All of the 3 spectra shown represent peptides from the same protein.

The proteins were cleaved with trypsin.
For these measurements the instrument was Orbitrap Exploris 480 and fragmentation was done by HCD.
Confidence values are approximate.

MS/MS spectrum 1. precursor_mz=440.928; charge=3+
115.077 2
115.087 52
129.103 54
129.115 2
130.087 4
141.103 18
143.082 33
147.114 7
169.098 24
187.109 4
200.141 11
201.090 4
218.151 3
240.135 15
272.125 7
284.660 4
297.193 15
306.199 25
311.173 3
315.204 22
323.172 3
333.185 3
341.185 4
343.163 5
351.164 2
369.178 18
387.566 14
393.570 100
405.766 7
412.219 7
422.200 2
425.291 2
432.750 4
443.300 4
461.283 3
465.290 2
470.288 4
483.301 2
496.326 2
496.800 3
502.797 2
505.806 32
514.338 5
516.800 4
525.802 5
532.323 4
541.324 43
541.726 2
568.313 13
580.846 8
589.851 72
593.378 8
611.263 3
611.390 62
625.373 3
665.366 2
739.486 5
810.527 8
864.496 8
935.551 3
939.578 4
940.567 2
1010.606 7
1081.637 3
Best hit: AAPAAEAKPAKPAK [99%]
Explained peaks: a2 = 115.087, y1-H2O = 129.103, y1-NH3 = 130.087, internal-AP-CO = 141.103, b2 = 143.082, y1 = 147.114, internal-AP = 169.098, y2-H2O = 200.141, internal-AE = 201.090, y2 = 218.151, b3 = 240.135, internal-AAE = 272.125, y3-H2O = 297.193, y6++ = 306.199, b4 = 311.173, y3 = 315.204, internal-AAEA = 343.163, internal-PAAE = 369.178, y12+++ = 393.570, y8++ = 405.766, y4-H2O = 425.291, y4 = 443.300, y9-H2O++ = 461.283, y9++ = 470.288, y10-H2O++ = 496.800, y10++ = 505.806, y5 = 514.338, y11-H2O++ = 532.323, y11++ = 541.324, internal-PAAEAK = 568.313, y12-H2O++ = 580.846, y12++ = 589.851, y6 = 611.390, y13++ = 625.373, y7 = 739.486, y8 = 810.527, y10 = 1010.606, y11 = 1081.637

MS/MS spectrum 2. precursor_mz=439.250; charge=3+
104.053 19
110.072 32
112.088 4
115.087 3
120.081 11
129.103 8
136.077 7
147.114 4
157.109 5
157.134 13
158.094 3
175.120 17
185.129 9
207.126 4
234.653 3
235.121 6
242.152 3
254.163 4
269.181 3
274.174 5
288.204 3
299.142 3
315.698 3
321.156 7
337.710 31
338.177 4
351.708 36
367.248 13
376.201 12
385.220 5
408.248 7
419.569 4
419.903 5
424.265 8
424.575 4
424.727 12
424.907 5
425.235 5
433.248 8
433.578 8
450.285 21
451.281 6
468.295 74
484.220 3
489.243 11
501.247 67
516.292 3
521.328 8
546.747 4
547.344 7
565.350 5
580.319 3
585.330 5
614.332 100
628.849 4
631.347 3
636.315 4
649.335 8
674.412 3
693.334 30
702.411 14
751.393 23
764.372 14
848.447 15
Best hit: RPLTPHLYYR [99%]
Explained peaks: immonium H = 110.072, immonium R-NH3 = 112.088, immonium Y = 136.077, y1-H2O = 157.109, y1-NH3 = 158.094, y1 = 175.120, internal-PH-CO = 207.126, b4++ = 234.653, internal-PH = 235.121, b2 = 254.163, b5-H2O++ = 274.174, y2-NH3 = 321.156, y2 = 338.177, b6++ = 351.708, b3 = 367.248, y5++ = 376.201, b7++ = 408.248, y6++ = 424.727, precursor-H2O+++ = 433.248, precursor-NH3+++ = 433.578, b4-H2O = 450.285, b4 = 468.295, y3-NH3 = 484.220, y3 = 501.247, b5-H2O = 547.344, b5 = 565.350, y9++ = 580.319, y4 = 614.332, a6 = 674.412, b6 = 702.411, y5 = 751.393, y6 = 848.447

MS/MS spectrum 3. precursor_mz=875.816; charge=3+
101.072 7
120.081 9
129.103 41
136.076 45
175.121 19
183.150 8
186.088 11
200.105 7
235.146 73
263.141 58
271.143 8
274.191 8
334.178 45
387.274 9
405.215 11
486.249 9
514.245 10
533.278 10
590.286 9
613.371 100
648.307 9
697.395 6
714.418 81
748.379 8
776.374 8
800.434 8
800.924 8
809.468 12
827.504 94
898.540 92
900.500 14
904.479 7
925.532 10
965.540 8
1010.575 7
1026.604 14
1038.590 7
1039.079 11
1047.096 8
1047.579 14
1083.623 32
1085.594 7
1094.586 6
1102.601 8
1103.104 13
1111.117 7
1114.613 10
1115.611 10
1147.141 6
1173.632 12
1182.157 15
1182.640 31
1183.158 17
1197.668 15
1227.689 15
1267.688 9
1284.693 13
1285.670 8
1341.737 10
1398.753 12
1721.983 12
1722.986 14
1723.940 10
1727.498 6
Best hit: YVAAQGWKPIINSNGQALTPELVR [99%]
Explained peaks: immonium Q = 101.072, immonium Y = 136.076, y1 = 175.121, internal-QG = 186.088, internal-AQ = 200.105, a2 = 235.146, b2 = 263.141, internal-AAQ = 271.143, y2 = 274.191, b3 = 334.178, y3 = 387.274, b4 = 405.215, b5 = 533.278, y5 = 613.371, y6-NH3 = 697.395, y6 = 714.418, a7 = 748.379, b7 = 776.374, b15++ = 800.434, y7 = 827.504, y8 = 898.540, b8 = 904.479, y17++ = 925.532, y9 = 1026.604, y19-NH3++ = 1038.590, y19++ = 1047.096, y10 = 1083.623, y20-NH3++ = 1102.601, y20-NH3++ isotope = 1103.104, y20++ = 1111.117, b10 = 1114.613, b10 isotope = 1115.611, y22-NH3++ = 1173.632, y22++ = 1182.157, y11 = 1197.668, b11 = 1227.689, y12-NH3 = 1267.688, y12 = 1284.693, b12 = 1341.737, y13 = 1398.753, y16 = 1721.983, y16 isotope = 1722.986

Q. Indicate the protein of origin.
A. Radical SAM protein (C3Y92_18835, A0A4P6HPF7, Solidesulfovibrio carbinolicus).

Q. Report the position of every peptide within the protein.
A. RPLTPHLYYR (4-13), YVAAQGWKPIINSNGQALTPELVR (89-112), AAPAAEAKPAKPAK (576-589).

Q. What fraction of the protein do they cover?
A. 48 of the 613 residues, or 8%.